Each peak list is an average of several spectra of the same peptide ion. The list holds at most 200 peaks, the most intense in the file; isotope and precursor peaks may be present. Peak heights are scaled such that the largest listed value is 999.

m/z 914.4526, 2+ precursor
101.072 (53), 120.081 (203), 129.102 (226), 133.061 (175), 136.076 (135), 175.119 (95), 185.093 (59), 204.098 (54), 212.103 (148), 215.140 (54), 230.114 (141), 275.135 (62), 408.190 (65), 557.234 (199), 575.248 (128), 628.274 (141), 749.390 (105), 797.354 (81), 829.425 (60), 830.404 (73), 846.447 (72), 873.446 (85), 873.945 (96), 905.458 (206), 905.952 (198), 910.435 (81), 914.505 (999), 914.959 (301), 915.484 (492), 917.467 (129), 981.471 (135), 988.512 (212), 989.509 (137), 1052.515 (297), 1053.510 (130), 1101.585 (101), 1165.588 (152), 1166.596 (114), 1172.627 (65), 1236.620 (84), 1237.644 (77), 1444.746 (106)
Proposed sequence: QTFNTAIAAIM[Oxidation]ELM[Oxidation]NK
Estimated probability: 99%
Modified residues: oxidation on M11 and oxidation on M14
Calculated mass: 1826.8907 Da
Bond coverage: 8 of 15
Protein: Leucine--tRNA ligase (leuS, P07813)
Residues: 720-735
Taxon: Escherichia coli
Peak labels: 408.190 y3, 797.354 y6, 910.435 y7, 981.471 y8, 1052.515 y9, 1165.588 y10, 1236.620 y11, 230.114 b2, 129.102 y1-H2O, 846.447 y7-CH4SO, 917.467 y8-CH4SO, 988.512 y9-CH4SO, 1101.585 y10-CH4SO, 1172.627 y11-CH4SO, 212.103 b2-H2O, 575.248 b5-NH3, 829.425 b8-H2O, 830.404 b8-NH3, 101.072 a1, 905.458 precursor-H2O 2+, 120.081 imm. F, 905.952 precursor-H2O 2+ M+1, 989.509 y9-CH4SO M+1, 1053.510 y9 M+1, 1166.596 y10 M+1, 1237.644 y11 M+1

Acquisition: Biological source: Escherichia coli. Which fragmentation method? HCD.